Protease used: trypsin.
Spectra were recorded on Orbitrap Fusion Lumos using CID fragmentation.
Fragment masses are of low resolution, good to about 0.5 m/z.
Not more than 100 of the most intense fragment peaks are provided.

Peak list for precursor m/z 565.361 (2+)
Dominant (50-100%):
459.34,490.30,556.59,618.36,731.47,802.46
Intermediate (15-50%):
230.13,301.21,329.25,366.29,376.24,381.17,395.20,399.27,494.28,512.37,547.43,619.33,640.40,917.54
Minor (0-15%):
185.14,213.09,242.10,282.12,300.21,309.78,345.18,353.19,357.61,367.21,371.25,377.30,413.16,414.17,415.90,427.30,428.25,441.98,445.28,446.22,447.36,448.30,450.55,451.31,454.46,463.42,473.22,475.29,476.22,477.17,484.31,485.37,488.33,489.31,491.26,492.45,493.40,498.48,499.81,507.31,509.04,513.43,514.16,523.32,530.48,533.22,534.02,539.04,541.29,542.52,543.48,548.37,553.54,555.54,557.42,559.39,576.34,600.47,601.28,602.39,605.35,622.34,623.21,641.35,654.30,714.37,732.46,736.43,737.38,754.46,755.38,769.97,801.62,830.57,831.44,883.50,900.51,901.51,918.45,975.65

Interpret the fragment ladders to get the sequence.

Converting the precursor at m/z 565.361 (2+) to neutral mass gives 1128.707 Da.

The y ladder begins at 19.018 (water plus a proton) and is read from the C-terminus:
y1 376.24: +357.22 = K(+229.16)
y2 490.30: +114.06 = N
y3 618.36: +128.06 = Q
y4 731.47: +113.11 = L/I
y5 830.57: +99.10 = V
y6 917.54: +86.97 = S
Interval from the last y ion to the full peptide (MH+): 212.17 = a mass that would fit D + P, or L/I + V

Here is the b series, read from the N-terminus and starting from a proton (1.007):
b2 213.09: +212.08 = a mass that would fit D + P, or L/I + V
b3 300.21: +87.12 = S
b4 399.27: +99.06 = V
b5 512.37: +113.10 = L/I
b6 640.40: +128.03 = Q
b7 754.46: +114.06 = N
What remains between the final b ion and the whole peptide (MH+, less water)? 357.24 = K(+229.16)

The steps fix (212.08 Da)SVLQNK[+229.1629], where a mass stands for residues that they leave open. I and L are not distinguished.

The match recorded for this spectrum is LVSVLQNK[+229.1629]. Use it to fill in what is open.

LV accounts for the 212.08 gap (calc. 212.152).
Peptide mass: 1128.707 Da (calculated).

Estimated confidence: 0.99
Ion assignments: y3 at 618.36, y2 at 490.30, y6++ at 459.34, prec-H2O++ at 556.59, y4 at 731.47, y1 at 376.24, b5 at 512.37, b5-H2O at 494.28, y4++ at 366.29, b6 at 640.40, y6 at 917.54, b4-H2O at 381.17, b4 at 399.27, y3 iso1 at 619.33, b3 at 300.21, y2 iso1 at 491.26, b3-H2O at 282.12, a5 at 484.31, y4 iso1 at 732.46, b7 at 754.46, y3-NH3 at 601.28, y5++ at 415.90, b6-H2O at 622.34, y5 at 830.57, b2 at 213.09, y6 iso1 at 918.45, b5 iso1 at 513.43, a2 at 185.14, b7-NH3 at 737.38, y1 iso1 at 377.30, b6 iso1 at 641.35, b7 iso1 at 755.38, b7-H2O at 736.43, y6-NH3 at 900.51, y5 iso1 at 831.44, y3-NH3 iso1 at 602.39